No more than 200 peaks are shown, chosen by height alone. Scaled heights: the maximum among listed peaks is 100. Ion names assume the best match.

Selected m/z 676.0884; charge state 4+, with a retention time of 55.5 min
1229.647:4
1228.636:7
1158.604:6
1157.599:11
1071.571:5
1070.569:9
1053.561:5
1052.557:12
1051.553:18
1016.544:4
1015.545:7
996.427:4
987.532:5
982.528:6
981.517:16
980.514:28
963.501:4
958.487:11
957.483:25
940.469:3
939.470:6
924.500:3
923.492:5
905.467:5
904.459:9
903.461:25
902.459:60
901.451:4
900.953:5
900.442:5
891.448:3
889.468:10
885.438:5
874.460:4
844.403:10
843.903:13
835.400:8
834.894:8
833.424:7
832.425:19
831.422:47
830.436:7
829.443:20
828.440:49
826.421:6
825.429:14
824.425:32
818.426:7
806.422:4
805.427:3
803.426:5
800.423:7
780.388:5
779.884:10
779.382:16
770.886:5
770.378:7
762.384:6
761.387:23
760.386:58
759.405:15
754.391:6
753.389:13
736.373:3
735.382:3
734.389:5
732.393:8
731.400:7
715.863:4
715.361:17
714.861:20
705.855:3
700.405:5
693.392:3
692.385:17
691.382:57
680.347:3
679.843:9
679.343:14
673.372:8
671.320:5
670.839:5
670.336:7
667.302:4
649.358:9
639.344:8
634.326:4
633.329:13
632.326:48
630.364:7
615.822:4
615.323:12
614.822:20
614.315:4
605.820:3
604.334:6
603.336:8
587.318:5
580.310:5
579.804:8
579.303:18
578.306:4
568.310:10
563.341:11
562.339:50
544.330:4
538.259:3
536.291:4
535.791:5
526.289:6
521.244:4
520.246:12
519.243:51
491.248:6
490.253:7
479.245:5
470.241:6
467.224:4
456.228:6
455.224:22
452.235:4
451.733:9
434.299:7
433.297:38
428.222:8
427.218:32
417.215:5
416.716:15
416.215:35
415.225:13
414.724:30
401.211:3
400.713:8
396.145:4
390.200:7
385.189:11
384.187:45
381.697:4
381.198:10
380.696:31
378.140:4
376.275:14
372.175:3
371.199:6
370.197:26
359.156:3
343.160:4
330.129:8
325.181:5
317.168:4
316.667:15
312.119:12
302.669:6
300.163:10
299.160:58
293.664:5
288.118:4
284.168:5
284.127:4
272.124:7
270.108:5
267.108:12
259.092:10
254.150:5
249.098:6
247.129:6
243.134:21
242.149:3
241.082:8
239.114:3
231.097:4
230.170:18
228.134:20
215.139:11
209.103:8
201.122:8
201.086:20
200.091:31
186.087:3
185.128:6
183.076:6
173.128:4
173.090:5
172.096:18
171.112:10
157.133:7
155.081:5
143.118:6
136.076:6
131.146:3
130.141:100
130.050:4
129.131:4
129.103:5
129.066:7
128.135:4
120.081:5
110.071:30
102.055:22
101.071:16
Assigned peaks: 376.275 -> y1 | 433.297 -> y2 | 562.339 -> y3 | 691.382 -> y4 | 828.440 -> y5 | 414.724 -> y5++ | 957.483 -> y6 | 479.245 -> y6++ | 1070.569 -> y7 | 535.791 -> y7++ | 1157.599 -> y8 | 579.303 -> y8++ | 1228.636 -> y9 | 614.822 -> y9++ | 679.343 -> y10++ | 714.861 -> y11++ | 779.382 -> y12++ | 843.903 -> y13++ | 900.442 -> y14++ | 390.200 -> b1 | 519.243 -> b2 | 632.326 -> b3 | 760.386 -> b4 | 831.422 -> b5 | 902.459 -> b6 | 1015.545 -> b7 | 544.330 -> y3-H2O | 673.372 -> y4-H2O | 939.470 -> y6-H2O | 470.241 -> y6-H2O++ | 605.820 -> y9-H2O++ | 670.336 -> y10-H2O++ | 705.855 -> y11-H2O++ | 770.378 -> y12-H2O++ | 834.894 -> y13-H2O++ | 891.448 -> y14-H2O++ | 614.315 -> b3-H2O | 885.438 -> b6-NH3 | 491.248 -> a2 | 732.393 -> a4 | 803.426 -> a5 | 874.460 -> a6 | 157.133 -> internal AL-CO | 173.090 -> internal EA-CO | 173.128 -> internal SL-CO | 183.076 -> internal EA-H2O | 185.128 -> internal AL | 201.086 -> internal EA | 201.122 -> internal SL | 215.139 -> internal EL-CO | 231.097 -> internal EE-CO | 239.114 -> internal EH-CO | 241.082 -> internal EE-H2O | 242.149 -> internal LQ | 243.134 -> internal EL | 249.098 -> internal EH-H2O | 259.092 -> internal EE | 267.108 -> internal EH | 270.108 -> internal EAS-H2O | 272.124 -> internal AEA | 288.118 -> internal EAS | 312.119 -> internal EEA-H2O | 330.129 -> internal EEA | 359.156 -> internal AEAS | 372.175 -> internal LEE | 467.224 -> internal SLEH | 101.071 -> imm Q | 102.055 -> imm E | 110.071 -> imm H | 230.170 -> whole tag | 128.135 -> reporter | 129.131 -> reporter | 130.141 -> reporter | 131.146 -> reporter | 415.225 -> y5++ 13C | 434.299 -> y2 13C | 520.246 -> b2 13C | 536.291 -> y7++ 13C | 563.341 -> y3 13C | 579.804 -> y8++ 13C | 580.310 -> y8++ 13C2 | 615.323 -> y9++ 13C | 615.822 -> y9++ 13C2 | 633.329 -> b3 13C | 670.839 -> y10-H2O++ 13C | 679.843 -> y10++ 13C | 680.347 -> y10++ 13C2 | 692.385 -> y4 13C | 693.392 -> y4 13C2 | 715.361 -> y11++ 13C | 715.863 -> y11++ 13C2 | 761.387 -> b4 13C | 762.384 -> b4 13C2 | 770.886 -> y12-H2O++ 13C | 779.884 -> y12++ 13C | 780.388 -> y12++ 13C2 | 829.443 -> y5 13C | 832.425 -> b5 13C | 833.424 -> b5 13C2 | 835.400 -> y13-H2O++ 13C | 844.403 -> y13++ 13C | 903.461 -> b6 13C | 904.459 -> b6 13C2 | 905.467 -> b6 13C3 | 940.469 -> y6-H2O 13C | 958.487 -> y6 13C | 1016.544 -> b7 13C | 1071.571 -> y7 13C | 1158.604 -> y8 13C | 1229.647 -> y9 13C
Best hit: (tmt)-C(cam)ELQAALEEAEASLEHEEGK(tmt)
Assignment confidence: tentative, 50%
Other candidates: (tmt)-C(cam)EIQAALEEAEASLEHEEGK(tmt) - tentative, 50%
The I/L forms fit the peaks equally well.
Precursor neutral mass: 2700.324 Da

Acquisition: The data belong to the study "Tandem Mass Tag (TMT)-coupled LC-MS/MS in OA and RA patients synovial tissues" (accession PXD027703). The sample originates from Homo sapiens. Quantitative proteomics comparing synovial tissue from rheumatoid arthritis and osteoarthritis patients undergoing joint replacement. Patient samples were pooled into three groups per disease, TMT-labelled, combined into one multiplex and fractionated by high pH reversed phase; each run is one fraction of the mixed sample. Experimental condition: run type: fraction series; material: synovial tissue; mixed groups: rheumatoid arthritis pools and osteoarthritis pools; extract: high pH reversed-phase peptide fraction. Proteins were digested with trypsin. Instrument: Q Exactive; fragmentation: HCD.